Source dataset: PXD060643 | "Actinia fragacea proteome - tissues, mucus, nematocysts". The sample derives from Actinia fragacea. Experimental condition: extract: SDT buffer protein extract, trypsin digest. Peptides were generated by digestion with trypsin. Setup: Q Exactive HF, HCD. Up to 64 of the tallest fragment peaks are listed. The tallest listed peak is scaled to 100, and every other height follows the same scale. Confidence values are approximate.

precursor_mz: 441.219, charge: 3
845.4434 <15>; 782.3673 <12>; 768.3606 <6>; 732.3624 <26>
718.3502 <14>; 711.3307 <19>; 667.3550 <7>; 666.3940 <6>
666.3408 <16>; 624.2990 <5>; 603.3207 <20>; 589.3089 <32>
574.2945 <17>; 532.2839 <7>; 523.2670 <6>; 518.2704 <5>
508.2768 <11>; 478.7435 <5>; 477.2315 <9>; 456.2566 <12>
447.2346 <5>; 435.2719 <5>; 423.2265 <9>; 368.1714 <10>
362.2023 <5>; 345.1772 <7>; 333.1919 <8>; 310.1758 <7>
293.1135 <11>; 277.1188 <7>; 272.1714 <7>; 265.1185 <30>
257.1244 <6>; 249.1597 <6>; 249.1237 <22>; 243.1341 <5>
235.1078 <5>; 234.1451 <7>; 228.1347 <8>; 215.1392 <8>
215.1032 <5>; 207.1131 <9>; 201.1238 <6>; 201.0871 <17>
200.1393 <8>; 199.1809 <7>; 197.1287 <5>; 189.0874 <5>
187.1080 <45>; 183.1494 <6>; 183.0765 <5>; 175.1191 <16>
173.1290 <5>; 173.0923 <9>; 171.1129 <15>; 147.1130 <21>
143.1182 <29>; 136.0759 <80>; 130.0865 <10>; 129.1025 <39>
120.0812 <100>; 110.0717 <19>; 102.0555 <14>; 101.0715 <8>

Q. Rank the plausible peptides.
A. FEAEIEANKDR (confidence 99%)

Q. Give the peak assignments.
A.
- y1, 175.1191
- y4, 532.2839
- y5, 603.3207
- y6, 732.3624
- y7, 845.4434
- y7 2+, 423.2265
- y9 2+, 523.2670
- b2, 277.1188
- y8-H2O 2+, 478.7435
- a2, 249.1237
- imm(E), 102.0555
- imm(F), 120.0812

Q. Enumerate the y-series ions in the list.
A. y1, y4, y5, y6, y7 and y9.

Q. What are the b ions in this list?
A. b2.

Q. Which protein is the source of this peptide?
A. Spectrin alpha chain, non-erythrocytic 1-like (LOC116308157, A0A6P8J9G7, Actinia tenebrosa), residues 1541 to 1551.